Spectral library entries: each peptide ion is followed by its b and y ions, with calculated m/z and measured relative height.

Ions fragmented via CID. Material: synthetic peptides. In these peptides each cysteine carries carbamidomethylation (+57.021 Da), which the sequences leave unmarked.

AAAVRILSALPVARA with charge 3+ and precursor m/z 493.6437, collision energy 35
143.081 2 b2
159.100 1 y3^2
208.634 1 y4^2
214.119 3 b3
235.148 3 b5^2
246.156 6 y2
257.161 232 y5^2
291.690 3 b6^2
313.187 21 b4
313.703 21 y6^2
317.193 34 y3
348.232 27 b7^2
349.221 7 y7^2
391.748 36 b8^2
392.737 36 y8^2
416.262 54 y4
427.266 335 b9^2
449.279 111 y9^2
469.288 11 b5
483.808 423 b10^2
513.314 999 y5
532.335 21 b11^2
581.869 11 b12^2
582.372 20 b6
583.872 13 y11^2
617.388 7 b13^2
626.398 35 y6
633.406 23 y12^2
668.925 104 y13^2
695.438 112 b14^2
695.456 112 b7
697.436 20 y7
704.443 6 y14^2
782.488 18 b8
784.468 31 y8
853.525 214 b9
897.552 6 y9
966.609 80 b10
1010.636 1 y10

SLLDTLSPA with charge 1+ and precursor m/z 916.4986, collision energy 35
387.224 6 y4
429.234 41 b4
488.271 11 y5
530.282 72 b5
603.298 19 y6
643.366 223 b6
730.398 999 b7
827.451 99 b8
829.467 6 y8

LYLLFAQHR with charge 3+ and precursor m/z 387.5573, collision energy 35
175.119 58 y1
220.622 5 y3^2
256.140 53 y4^2
277.155 999 b2
312.178 70 y2
329.675 509 y5^2
390.239 23 b3
503.323 32 b4
511.274 250 y4
650.391 23 b5
658.342 229 y5
721.428 5 b6
771.426 20 y6
849.487 1 b7
884.510 1 y7

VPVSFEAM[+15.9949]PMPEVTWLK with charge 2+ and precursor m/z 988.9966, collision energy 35
296.197 6 b3
383.229 17 b4
446.276 39 y3
502.268 29 y8^2
547.324 76 y4
550.794 21 y9^2
624.312 24 y10^2
646.392 34 y5
659.340 90 b6
724.352 29 y12^2
730.377 97 b7
775.435 26 y6
797.886 43 y13^2
841.402 60 y14^2
872.488 285 y7
877.412 330 b8
890.936 126 y15^2
939.462 165 y16^2
974.465 34 b9
1003.528 45 y8
1100.581 999 y9
1105.506 125 b10
1202.558 14 b11
1247.616 259 y10
1318.653 209 y11
1331.601 38 b12
1430.669 49 b13
1447.696 121 y12
1531.717 45 b14
1594.764 55 y13
1681.796 76 y14
1717.796 36 b15
1780.865 7 y15
1830.880 28 b16

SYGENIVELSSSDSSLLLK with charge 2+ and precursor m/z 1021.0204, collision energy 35
308.124 8 b3
373.281 103 y3
437.167 14 b4
486.365 50 y4
551.210 40 b5
573.397 52 y5
575.322 2 y11^2
639.843 11 y12^2
660.429 100 y6
664.294 188 b6
689.377 12 y13^2
763.362 183 b7
775.456 205 y7
862.488 246 y8
867.462 13 y16^2
892.405 159 b8
895.973 25 y17^2
949.520 664 y9
977.504 51 y18^2
1005.489 271 b9
1036.552 999 y10
1092.521 163 b10
1149.636 613 y11
1179.553 47 b11
1266.585 29 b12
1278.679 834 y12
1377.747 755 y13
1381.612 46 b13
1468.644 32 b14
1490.831 106 y14
1555.676 13 b15
1604.874 55 y15
1668.760 45 b16
1733.917 6 y16
1781.844 65 b17
1790.938 2 y17
1894.928 44 b18

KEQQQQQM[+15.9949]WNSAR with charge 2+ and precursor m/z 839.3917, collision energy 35
246.156 77 y2
258.145 79 b2
333.188 426 y3
386.203 155 b3
447.231 650 y4
454.706 11 y7^2
514.262 168 b4
518.735 20 y8^2
582.764 74 y9^2
616.280 156 b9^2
633.310 999 y5
642.321 220 b5
646.794 39 y10^2
710.823 216 y11^2
752.336 166 b12^2
770.379 270 b6
775.344 358 y12^2
780.346 740 y6
898.438 333 b7
908.404 900 y7
1036.463 882 y8
1045.473 180 b8
1164.521 663 y9
1231.552 238 b9
1292.580 454 y10
1345.595 225 b10
1420.639 218 y11
1432.627 63 b11
1503.665 162 b12
1549.681 151 y12

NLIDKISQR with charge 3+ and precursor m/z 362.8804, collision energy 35
152.092 1 y2^2
175.119 8 y1
195.608 4 y3^2
228.134 61 b2
252.150 3 y4^2
292.674 1 b5^2
303.178 3 y2
316.198 5 y5^2
341.218 13 b3
349.216 2 b6^2
373.711 999 y6^2
390.210 15 y3
430.253 953 y7^2
456.245 1 b4
486.795 23 y8^2
503.294 4 y4
584.340 2 b5
631.389 1 y5
697.424 1 b6
746.416 1 y6

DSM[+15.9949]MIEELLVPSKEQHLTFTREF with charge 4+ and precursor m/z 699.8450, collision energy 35
203.066 20 b2
226.119 17 y3^2
295.129 5 y2
350.102 178 b3
350.177 178 y5^2
350.850 24 y8^3
393.537 10 y9^3
436.551 12 y10^3
451.230 32 y3
457.243 52 y7^2
479.249 24 y11^3
481.142 99 b4
508.260 14 y12^3
525.772 49 y8^2
540.611 557 y13^3
552.278 99 y4
573.634 379 y14^3
589.801 117 y9^2
594.226 143 b5
611.328 149 y15^3
628.634 90 b16^3
654.323 89 y10^2
692.037 68 y17^3
699.346 2 y5
718.370 49 y11^2
723.269 60 b6
761.886 63 y12^2
800.394 263 y6
809.889 88 b14^2
810.412 999 y13^2
834.750 96 b21^3
852.311 129 b7
859.947 504 y14^2
894.449 64 y22^3
913.478 99 y7
916.489 203 y15^2
942.448 60 b16^2
973.031 56 y16^2
1037.552 49 y17^2
1049.513 11 b18^2
1050.537 17 y8
1078.479 128 b9
1102.073 21 y18^2
1158.615 14 y19^2
1173.571 6 b20^2
1177.548 36 b10
1178.595 28 y9
1251.622 3 b21^2
1297.653 1 y21^2
1307.638 2 y10
1316.143 1 b22^2
1619.818 1 y13

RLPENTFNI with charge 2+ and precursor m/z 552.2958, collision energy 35
246.145 411 y2
270.192 206 b2
356.193 24 b6^2
367.245 11 b3
393.213 110 y3
429.727 97 b7^2
486.749 999 b8^2
494.261 78 y4
496.288 97 b4
608.304 48 y5
610.331 121 b5
711.378 246 b6
737.346 3 y6
834.399 226 y7
858.447 976 b7
947.483 1 y8
972.490 260 b8

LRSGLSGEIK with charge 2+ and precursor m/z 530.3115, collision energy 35
260.197 328 y2
270.192 27 b2
336.195 2 b7^2
357.224 7 b3
389.239 2 y3
400.717 28 b8^2
414.246 14 b4
446.261 22 y4
457.259 10 b9^2
473.769 14 y9^2
527.330 1 b5
614.362 27 b6
646.377 2 y6
671.383 39 b7
703.398 14 y7
790.430 67 y8
800.426 999 b8
913.510 306 b9
946.532 2 y9

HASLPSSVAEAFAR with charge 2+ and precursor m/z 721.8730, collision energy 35
209.103 83 b2
246.156 3 y2
296.135 60 b3
382.208 1 y7^2
393.224 6 y3
409.219 167 b4
464.262 56 y4
506.272 8 b5
517.767 29 y10^2
525.764 4 b11^2
574.309 10 y11^2
593.304 28 y5
599.299 11 b12^2
617.825 2 y12^2
653.344 10 y13^2
664.341 56 y6
680.336 9 b7
763.410 23 y7
779.405 24 b8
850.442 31 y8
937.474 32 y9
979.484 37 b10
1034.526 999 y10
1050.521 9 b11
1147.611 139 y11
1197.590 8 b12
1234.643 547 y12
1268.627 9 b13
1305.680 76 y13

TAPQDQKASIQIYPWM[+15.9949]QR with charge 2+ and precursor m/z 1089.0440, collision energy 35
303.178 1 y2
398.203 8 b4
450.213 20 y3
464.230 4 b9^2
513.230 40 b5
625.821 10 y9^2
636.292 21 y4
641.289 53 b6
641.344 53 b12^2
669.337 530 y10^2
704.856 3 y11^2
733.345 999 y5
769.384 76 b7
771.402 8 b14^2
832.932 411 y13^2
840.421 164 b8
864.441 9 b15^2
890.446 43 y14^2
896.408 762 y6
927.453 85 b9
937.959 7 b16^2
954.475 7 y15^2
1009.492 202 y7
1038.520 54 y17^2
1040.537 230 b10
1137.551 488 y8
1168.596 86 b11
1250.635 146 y9
1281.680 297 b12
1337.667 350 y10
1408.704 411 y11
1444.743 529 b13
1536.799 105 y12
1541.796 11 b14
1664.858 127 y13
1727.875 17 b15
1779.885 22 y14
1874.911 14 b16
1907.943 11 y15

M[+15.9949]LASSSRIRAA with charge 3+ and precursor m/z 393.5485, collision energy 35
159.100 1 y3^2
161.092 1 y2
215.642 2 y4^2
261.127 62 b2
293.693 4 y5^2
317.193 3 y3
332.164 33 b3
337.209 32 y6^2
375.184 8 b7^2
380.725 49 y7^2
419.196 1 b4
424.241 173 y8^2
430.277 8 y4
459.759 999 y9^2
509.777 1 b9^2
516.301 144 y10^2
545.295 2 b10^2
593.260 1 b6
673.410 1 y6
862.445 1 b8

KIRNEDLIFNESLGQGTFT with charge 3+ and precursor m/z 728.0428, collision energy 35
242.186 1 b2
256.669 1 b4^2
267.134 57 y2
321.190 3 b5^2
368.182 4 y3
378.704 31 b6^2
398.287 6 b3
425.203 18 y4
435.246 59 b7^2
491.788 251 b8^2
512.330 3 b4
553.262 16 y5
565.322 214 b9^2
610.283 86 y6
622.343 106 b10^2
641.373 8 b5
686.865 256 b11^2
730.381 4 b12^2
756.400 15 b6
786.923 423 b13^2
810.399 42 y8
815.433 102 b14^2
869.484 21 b7
879.463 408 b15^2
907.973 114 b16^2
939.442 20 y9
958.497 999 b17^2
970.971 5 y17^2
982.568 34 b8
1027.513 4 y18^2
1032.031 685 b18^2
1053.485 46 y10
1129.636 8 b9
1200.553 86 y11
1243.679 1 b10
1313.637 13 y12
1426.721 2 y13
1541.748 1 y14
1670.791 1 y15